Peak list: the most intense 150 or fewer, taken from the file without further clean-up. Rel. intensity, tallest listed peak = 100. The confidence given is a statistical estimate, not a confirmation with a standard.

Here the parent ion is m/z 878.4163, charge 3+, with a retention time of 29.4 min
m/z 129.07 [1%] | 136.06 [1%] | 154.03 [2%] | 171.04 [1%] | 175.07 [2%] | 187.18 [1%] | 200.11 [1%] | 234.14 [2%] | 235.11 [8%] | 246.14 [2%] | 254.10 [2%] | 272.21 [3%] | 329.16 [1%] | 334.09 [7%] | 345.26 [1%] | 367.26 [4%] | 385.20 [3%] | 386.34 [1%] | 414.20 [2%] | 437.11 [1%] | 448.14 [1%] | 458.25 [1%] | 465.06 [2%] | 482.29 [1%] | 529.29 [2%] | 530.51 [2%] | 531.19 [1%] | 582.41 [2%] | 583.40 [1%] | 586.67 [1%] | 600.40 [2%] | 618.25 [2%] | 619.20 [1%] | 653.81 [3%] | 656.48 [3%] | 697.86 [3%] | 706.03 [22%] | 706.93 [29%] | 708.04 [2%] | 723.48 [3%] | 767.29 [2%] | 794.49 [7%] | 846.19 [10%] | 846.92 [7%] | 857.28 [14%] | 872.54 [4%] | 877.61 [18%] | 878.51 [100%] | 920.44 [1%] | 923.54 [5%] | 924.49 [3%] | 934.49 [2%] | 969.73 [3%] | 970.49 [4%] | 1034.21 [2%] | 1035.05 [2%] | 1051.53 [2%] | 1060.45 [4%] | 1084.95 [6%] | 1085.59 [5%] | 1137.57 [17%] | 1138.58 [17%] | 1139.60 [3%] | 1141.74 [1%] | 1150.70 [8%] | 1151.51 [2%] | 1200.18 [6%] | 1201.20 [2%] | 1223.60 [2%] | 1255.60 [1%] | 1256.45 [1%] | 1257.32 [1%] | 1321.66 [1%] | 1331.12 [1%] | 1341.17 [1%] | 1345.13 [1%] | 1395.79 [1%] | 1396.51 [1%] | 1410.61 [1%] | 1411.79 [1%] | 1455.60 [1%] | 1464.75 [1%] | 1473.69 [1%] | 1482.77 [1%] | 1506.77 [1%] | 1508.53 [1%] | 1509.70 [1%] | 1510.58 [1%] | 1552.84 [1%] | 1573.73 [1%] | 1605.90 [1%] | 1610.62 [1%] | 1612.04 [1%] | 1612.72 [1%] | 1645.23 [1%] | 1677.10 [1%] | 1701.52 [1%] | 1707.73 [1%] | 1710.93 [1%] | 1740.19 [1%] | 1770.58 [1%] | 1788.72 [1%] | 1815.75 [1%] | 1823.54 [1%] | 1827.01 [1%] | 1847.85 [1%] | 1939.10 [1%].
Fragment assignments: 175.07 y1 +R, 345.26 y3 +IG, 458.25 y4 +I, 529.29 y5 +A, 723.48 y7 +GH, 794.49 y8 +A, 923.54 y9 +E, 1060.45 y10 +H, 1223.60 y11 +Y, 1395.79 y13 +TA, 1482.77 y14 +S, 934.49 y17(2+) +QKE, 1939.10 y18 +A, 970.49 y18(2+), 1084.95 y20(2+) +TE, 1150.70 y21(2+) +M, 1200.18 y22(2+) +V, 235.11 b2 +SM[Oxidation], 334.09 b3 +V, 1410.61 b13, 706.03 b13(2+), 1573.73 b14 +Y, 920.44 b16(2+) +HE, 1141.74 y21-H2O(2+), 1321.66 b12-H2O, 846.92 b15-H2O(2+), 872.54 precursor-H2O(3+), 136.06 immonium Y, 924.49 y9 13C, 1411.79 b13 13C
Suggested sequence: SM[Oxidation]VMTEAQKESTAYHEAGHAIIGR
Conf.: confident
Modified residues: oxidation on M2
Chemical formula: C110H177N33O38S2
Theoretical neutral mass: 2632.2374 Da
Error: -3.9 ppm
Bond coverage: 16 of 23
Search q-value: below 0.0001
Stretches of unproven order: S1-M2, T5-E6, Q8-E10, T12-A13, G18-H19, I22-G23

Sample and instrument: The digesting enzyme was trypsin. Acquisition details: instrument Orbitrap Fusion, fragmentation HCD. The fragment scans are low resolution (about ±0.5 m/z).